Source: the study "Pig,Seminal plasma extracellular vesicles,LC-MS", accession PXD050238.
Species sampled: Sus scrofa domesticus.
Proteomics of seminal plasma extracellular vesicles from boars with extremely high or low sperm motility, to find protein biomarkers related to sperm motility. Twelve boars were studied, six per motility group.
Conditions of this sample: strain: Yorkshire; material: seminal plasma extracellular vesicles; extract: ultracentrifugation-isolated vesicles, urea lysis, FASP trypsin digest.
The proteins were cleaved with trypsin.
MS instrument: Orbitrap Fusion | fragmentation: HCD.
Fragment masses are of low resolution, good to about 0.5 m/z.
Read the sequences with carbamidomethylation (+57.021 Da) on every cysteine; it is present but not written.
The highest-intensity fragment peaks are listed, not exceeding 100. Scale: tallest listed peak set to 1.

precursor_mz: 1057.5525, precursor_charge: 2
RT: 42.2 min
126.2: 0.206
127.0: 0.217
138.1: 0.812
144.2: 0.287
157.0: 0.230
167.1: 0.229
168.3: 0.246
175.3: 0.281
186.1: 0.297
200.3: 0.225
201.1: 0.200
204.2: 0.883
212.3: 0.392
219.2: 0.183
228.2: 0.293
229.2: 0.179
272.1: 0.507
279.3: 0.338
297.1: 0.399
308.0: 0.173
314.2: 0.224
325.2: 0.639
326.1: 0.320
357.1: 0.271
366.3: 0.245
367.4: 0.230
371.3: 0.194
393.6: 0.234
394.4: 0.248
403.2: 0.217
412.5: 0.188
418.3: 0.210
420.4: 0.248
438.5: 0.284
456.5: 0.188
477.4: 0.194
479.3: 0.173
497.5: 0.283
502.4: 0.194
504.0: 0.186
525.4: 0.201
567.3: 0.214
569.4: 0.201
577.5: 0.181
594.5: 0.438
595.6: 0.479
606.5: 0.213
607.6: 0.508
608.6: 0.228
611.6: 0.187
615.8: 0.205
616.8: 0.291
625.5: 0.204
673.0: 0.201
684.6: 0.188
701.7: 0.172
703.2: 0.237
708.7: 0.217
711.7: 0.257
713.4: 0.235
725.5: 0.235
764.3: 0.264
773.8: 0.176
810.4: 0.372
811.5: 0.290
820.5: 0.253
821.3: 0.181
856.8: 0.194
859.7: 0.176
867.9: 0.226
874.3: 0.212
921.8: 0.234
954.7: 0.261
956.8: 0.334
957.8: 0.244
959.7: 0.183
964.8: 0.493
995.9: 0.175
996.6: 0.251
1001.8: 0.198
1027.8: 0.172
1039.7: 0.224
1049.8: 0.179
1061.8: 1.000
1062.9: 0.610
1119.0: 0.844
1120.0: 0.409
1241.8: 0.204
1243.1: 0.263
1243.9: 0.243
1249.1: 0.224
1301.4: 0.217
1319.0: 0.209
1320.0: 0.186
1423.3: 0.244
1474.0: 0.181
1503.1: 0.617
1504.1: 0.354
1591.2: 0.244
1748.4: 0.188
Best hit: LPNLSSPSAEGPPGPPSGTVPR, secure
Modifications: none
Molecular formula: C92H148N26O31
Calculated monoisotopic mass: 2113.0804 Da
Precursor error: +4.8 ppm
Backbone bonds with an ion: 14 of 21
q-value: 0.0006
Matched peaks: y1 (175.3) | y2 (272.1) | y3 (371.3) | y6 (616.8) | y7 (713.4) | y8 (810.4) | y10 (964.8) | y11 (1061.8) | y12 (1119.0) | y14 (1319.0) | y16 (1503.1) | b3 (325.2) | b4 (438.5) | b5 (525.4) | b10 (996.6) | b4-18 (420.4) | b6-18 (594.5) | b6-17 (595.6) | a5 (497.5) | y9 or b9 (867.9) | y11 iso1 (1062.9) | y12 iso1 (1120.0) | y14 iso1 (1320.0) | y16 iso1 (1504.1)